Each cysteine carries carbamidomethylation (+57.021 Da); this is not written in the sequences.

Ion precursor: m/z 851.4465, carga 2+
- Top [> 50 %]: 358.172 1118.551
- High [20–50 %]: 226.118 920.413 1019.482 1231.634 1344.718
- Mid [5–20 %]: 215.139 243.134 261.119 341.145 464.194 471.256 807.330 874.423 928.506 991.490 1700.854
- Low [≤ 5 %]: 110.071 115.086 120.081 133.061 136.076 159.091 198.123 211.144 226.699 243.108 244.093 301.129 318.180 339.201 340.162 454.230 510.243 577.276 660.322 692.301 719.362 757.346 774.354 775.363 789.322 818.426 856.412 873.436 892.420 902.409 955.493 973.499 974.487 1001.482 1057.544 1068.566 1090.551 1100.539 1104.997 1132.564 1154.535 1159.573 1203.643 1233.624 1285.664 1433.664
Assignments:
- y1, 133.061
- y2, 261.119
- y3, 358.172
- y4, 471.256
- b2, 301.129
- b3, 464.194
- b4, 577.276
- b5, 692.301
- b6, 807.330
- b7, 920.413
- b8, 1019.482
- b8 2+, 510.243
- b9, 1118.551
- b10, 1231.634
- b11, 1344.718
- y2-H2O, 243.108
- y2-NH3, 244.093
- y3-H2O, 340.162
- y3-NH3, 341.145
- y4-NH3, 454.230
- b6-H2O, 789.322
- b7-H2O, 902.409
- b9-H2O, 1100.539
- a7, 892.420
- a8, 991.490
- a9, 1090.551
- a10, 1203.643
- int(PQ-CO), 198.123
- int(LP), 211.144
- int(PQ), 226.118
- int(LPQ), 339.201
- imm. H, 110.071
- imm. Y, 136.076
Putative IDs: {"YHYIDDLVVILPQN": "very high, 99%"}
Elemental formula: C80H120N18O23
Theoretical neutral mass: 1700.8774 Da
Error: +0.6 ppm
Intensity explained: 83%
Source protein: Ubiquitin carboxyl-terminal hydrolase 20 (USP20, Q9Y2K6)
Position in protein: 746-759
Protein's organism: Homo sapiens
Neutral mass: 1700.878 Da
Peptide ends: one end was not made by the enzyme
Order not fixed by the main ion series: Y1-H2

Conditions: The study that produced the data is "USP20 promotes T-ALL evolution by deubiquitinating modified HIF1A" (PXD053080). The sample analysed here came from Homo sapiens. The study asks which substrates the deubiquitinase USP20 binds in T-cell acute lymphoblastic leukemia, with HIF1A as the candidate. Recorded for this sample: material: cell lysate immunoprecipitate; genotype: USP20-Flag overexpression; treatment: anti-Flag (USP20-Flag) pull-down. Proteolytic enzyme: trypsin. Spectra from Orbitrap Exploris 480. Peaks come from MaxQuant's processed lists, in which most multiply charged fragments are given as 1+.